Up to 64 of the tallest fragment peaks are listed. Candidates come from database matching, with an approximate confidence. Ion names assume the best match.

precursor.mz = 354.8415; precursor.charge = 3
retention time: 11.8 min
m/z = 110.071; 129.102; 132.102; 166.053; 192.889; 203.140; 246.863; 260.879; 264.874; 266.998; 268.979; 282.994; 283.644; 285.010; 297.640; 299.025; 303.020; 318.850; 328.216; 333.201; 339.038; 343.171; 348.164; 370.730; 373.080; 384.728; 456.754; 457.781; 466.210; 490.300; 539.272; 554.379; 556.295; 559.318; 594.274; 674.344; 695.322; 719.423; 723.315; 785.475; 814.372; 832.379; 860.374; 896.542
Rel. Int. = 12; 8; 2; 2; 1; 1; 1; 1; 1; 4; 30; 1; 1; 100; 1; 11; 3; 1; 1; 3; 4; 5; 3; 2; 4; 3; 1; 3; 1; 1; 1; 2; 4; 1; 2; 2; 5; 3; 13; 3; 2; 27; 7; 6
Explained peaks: {"y_1": 132.102, "y_2": 203.140, "b_4": 466.210, "b_5": 594.274, "b_5++": 297.640, "b_6": 723.315, "b_7": 860.374, "a_6": 695.322, "a_7": 832.379, "imm(H)": 110.071}
Sequence: HRDGQEHAL (prob. 0.90)
Modifications: none
Chemical formula: C43H67N17O15
Monoisotopic mass: 1061.5003 Da
Error: +2.3 ppm
Species: Homo sapiens
Measured neutral mass: 1061.503 Da
Stretches of unproven order: H1-G4

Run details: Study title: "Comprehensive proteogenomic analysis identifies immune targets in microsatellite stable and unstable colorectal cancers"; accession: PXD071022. Species: Homo sapiens. Recorded for this sample: material: primary tumor tissue (colon); clinical group: colorectal adenocarcinoma; extract: HLA class I peptides (W6/32 immunoprecipitation). Note that the peptides were measured with no protease digestion. Data acquired on Orbitrap Ascend.